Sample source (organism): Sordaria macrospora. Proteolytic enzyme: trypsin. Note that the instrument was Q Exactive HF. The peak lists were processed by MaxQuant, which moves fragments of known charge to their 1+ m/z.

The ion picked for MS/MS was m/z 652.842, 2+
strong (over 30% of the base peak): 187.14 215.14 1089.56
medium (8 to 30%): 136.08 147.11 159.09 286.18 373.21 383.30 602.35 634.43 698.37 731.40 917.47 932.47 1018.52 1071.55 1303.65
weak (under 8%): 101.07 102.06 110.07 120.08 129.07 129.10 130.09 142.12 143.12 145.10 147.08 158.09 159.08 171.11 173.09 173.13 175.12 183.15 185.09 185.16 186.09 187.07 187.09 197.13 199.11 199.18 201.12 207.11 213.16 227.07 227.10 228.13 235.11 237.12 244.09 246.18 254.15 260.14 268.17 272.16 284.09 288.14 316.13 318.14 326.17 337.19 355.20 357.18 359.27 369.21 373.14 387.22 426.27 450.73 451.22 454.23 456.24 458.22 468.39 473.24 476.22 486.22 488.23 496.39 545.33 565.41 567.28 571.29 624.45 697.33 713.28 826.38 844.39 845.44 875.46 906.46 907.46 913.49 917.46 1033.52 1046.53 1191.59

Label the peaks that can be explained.
b4 373.21 | y6 698.37 | y1 147.11 | b9 932.47 | imm F 120.08 | y1-H2O 129.10 | y7 845.44 | y11 1191.59 | y4 488.23 | y1-NH3 130.09 | b2 171.11 | a2 143.12 | y9 1033.52 | b4-H2O 355.20 | b3 272.16 | b3-H2O 254.15 | imm E 102.06

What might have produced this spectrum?
1. IGTTSFPIDPEK: 99%

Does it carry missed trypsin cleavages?
Zero.

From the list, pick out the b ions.
b2, b3, b4 and b9.

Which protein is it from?
Acetyl-CoA hydrolase (SMACR_09176, A0A8S8ZFY2), residues 217 to 228.